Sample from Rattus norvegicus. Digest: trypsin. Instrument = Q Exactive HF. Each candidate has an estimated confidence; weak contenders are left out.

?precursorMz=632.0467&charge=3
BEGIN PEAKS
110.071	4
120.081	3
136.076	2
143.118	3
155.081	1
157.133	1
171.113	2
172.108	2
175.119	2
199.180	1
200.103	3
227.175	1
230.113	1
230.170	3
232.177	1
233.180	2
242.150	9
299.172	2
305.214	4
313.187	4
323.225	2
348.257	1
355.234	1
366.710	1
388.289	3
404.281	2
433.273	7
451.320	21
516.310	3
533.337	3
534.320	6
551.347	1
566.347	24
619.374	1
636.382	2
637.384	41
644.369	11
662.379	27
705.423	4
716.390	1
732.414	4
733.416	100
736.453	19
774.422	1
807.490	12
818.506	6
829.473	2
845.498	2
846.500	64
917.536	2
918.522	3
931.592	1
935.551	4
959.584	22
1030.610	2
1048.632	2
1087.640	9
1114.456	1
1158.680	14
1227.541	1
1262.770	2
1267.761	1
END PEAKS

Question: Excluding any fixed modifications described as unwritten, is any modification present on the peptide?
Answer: Yep: a TMTpro tag on the N-terminus and a TMTpro tag on K12.

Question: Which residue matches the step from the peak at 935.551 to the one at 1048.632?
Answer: The step is 113.081; leucine or isoleucine (L/I) has residue mass 113.084 and matches it.

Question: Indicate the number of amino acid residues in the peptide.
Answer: Number of residues: 12.

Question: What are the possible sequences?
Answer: [TMTpro]-QTQAILQAVADK[TMTpro] - 0.99

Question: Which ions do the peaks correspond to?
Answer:
| m/z | ion |
|---|---|
| 451.320 | y(1) |
| 566.347 | y(2) |
| 637.384 | y(3) |
| 736.453 | y(4) |
| 807.490 | y(5) |
| 935.551 | y(6) |
| 1048.632 | y(7) |
| 433.273 | b(1) |
| 534.320 | b(2) |
| 662.379 | b(3) |
| 733.416 | b(4) |
| 846.500 | b(5) |
| 959.584 | b(6) |
| 1087.640 | b(7) |
| 1158.680 | b(8) |
| 619.374 | y(3)-H2O |
| 917.536 | y(6)-H2O |
| 918.522 | y(6)-NH3 |
| 516.310 | b(2)-H2O |
| 644.369 | b(3)-H2O |
| 716.390 | b(4)-NH3 |
| 829.473 | b(5)-NH3 |
| 705.423 | a(4) |
| 818.506 | a(5) |
| 931.592 | a(6) |
| 143.118 | int. AV-CO |
| 171.113 | int. AV |
| 172.108 | int. QA-CO |
| 199.180 | int. IL-CO |
| 200.103 | int. QA |
| 227.175 | int. IL |
| 230.113 | int. TQ |
| 242.150 | int. LQ |
| 299.172 | int. QAV |
| 313.187 | int. QAI |
| 355.234 | int. ILQ |
| 305.214 | intact tag |

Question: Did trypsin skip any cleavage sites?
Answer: None were missed.

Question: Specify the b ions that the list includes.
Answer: b1, b2, b3, b4, b5, b6, b7 and b8.

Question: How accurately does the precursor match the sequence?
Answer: The calculated m/z comes out at 632.0466, for an error of +0.1 ppm.